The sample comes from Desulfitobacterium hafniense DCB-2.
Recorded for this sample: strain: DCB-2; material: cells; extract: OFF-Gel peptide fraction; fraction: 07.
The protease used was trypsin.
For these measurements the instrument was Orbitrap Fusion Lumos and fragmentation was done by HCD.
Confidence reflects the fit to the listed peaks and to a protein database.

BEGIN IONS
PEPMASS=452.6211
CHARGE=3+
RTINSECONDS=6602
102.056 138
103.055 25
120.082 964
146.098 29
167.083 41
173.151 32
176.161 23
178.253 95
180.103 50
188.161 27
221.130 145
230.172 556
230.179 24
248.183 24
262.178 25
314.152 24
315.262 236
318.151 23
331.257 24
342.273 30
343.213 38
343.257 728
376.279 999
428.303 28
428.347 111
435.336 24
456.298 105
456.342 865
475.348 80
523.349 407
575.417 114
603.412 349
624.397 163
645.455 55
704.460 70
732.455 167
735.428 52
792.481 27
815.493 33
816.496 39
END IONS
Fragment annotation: imm E at 102.056, imm F at 120.082, tag ion at 230.172, y2²⁺ at 262.178, a1 at 315.262, b1 at 343.257, y1 at 376.279, a2 at 428.347, b2 at 456.342, y2 at 523.349, a3 at 575.417, b3 at 603.412, y3 at 624.397, a4 at 704.460, b4 at 732.455, y4-H2O at 735.428, b5-H2O at 815.493
Hits:
* (tmt)-LLFETFK(tmt), probability 0.99
PTMs: a TMT 6/10/11-plex tag on the N-terminus and a TMT 6/10/11-plex tag on K7
Elemental formula: C61[13C]8H108N10[15N]2O15
Monoisotopic mass: 1354.8266 Da
Share of listed intensity explained: 86%
Bond coverage: 6 of 6
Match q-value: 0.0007
Taxon: Desulfitobacterium hafniense
Neutral mass: 1354.841 Da
Residues whose order the peaks leave open: none